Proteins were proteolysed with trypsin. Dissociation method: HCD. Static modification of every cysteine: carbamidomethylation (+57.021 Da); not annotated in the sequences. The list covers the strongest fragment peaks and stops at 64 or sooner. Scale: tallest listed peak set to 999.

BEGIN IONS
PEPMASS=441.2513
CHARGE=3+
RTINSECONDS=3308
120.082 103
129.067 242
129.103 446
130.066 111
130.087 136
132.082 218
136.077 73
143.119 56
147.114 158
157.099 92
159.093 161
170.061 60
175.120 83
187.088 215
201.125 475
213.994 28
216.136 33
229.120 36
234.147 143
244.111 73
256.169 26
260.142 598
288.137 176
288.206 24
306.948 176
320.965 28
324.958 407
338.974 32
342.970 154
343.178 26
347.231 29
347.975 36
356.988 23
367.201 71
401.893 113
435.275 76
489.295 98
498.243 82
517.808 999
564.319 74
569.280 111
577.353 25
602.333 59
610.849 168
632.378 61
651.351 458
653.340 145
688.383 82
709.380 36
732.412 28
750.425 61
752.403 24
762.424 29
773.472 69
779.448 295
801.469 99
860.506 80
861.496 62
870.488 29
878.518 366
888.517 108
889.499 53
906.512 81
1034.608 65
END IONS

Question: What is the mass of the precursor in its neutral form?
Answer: The value is 1320.732 Da, the product of (m/z − 1.00728) and 3.

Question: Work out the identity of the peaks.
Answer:
ion	m/z
y1	147.114
y2	234.147
y3	347.231
y5	632.378
y6	779.448
y7	878.518
y8++	489.295
y9	1034.608
y9++	517.808
y10++	610.849
b2	288.137
y1-H2O	129.103
y1-NH3	130.087
y2-H2O	216.136
y6-NH3	762.424
y7-H2O	860.506
y7-NH3	861.496
y10-NH3++	602.333
a2	260.142
internal-GV	157.099
internal-LS	201.125
internal-WG	244.111
internal-GVV	256.169
internal-WGV	343.178
imm(F)	120.082
imm(W)	159.093

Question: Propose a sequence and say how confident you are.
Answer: TWGVVFRELSK
Confidence: 99%

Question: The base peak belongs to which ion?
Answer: The ion y9++ gives the peak at m/z 517.808; it corresponds to the last 9 residues (GVVFRELSK), charge 2+.